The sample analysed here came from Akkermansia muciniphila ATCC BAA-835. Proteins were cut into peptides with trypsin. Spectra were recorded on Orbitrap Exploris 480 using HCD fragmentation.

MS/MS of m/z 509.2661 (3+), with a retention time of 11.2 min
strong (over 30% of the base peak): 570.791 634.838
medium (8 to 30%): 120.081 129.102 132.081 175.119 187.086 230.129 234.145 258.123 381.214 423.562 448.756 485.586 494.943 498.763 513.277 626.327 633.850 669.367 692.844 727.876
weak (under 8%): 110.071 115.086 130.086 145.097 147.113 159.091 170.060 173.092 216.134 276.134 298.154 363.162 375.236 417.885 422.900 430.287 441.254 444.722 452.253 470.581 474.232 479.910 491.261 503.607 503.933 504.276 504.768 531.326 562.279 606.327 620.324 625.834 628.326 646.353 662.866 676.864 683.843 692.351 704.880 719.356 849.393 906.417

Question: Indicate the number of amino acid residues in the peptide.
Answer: Peptide length = 12 residues.

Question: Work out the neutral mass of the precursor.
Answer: Neutral mass: 1524.776 Da; formula: (m/z − 1.00728) × 3.

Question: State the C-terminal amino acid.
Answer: R = arginine.

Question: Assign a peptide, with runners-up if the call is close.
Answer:
1) AWKDESLHERVR (99%)

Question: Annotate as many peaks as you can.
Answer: 175.119 = y1 | 430.287 = y3 | 448.756 = y7²⁺ | 513.277 = y8²⁺ | 570.791 = y9²⁺ | 634.838 = y10²⁺ | 423.562 = y10³⁺ | 727.876 = y11²⁺ | 485.586 = y11³⁺ | 258.123 = b2 | 504.276 = y8-H2O²⁺ | 504.768 = y8-NH3²⁺ | 562.279 = y9-NH3²⁺ | 625.834 = y10-H2O²⁺ | 626.327 = y10-NH3²⁺ | 230.129 = a2 | 110.071 = imm H | 159.091 = imm W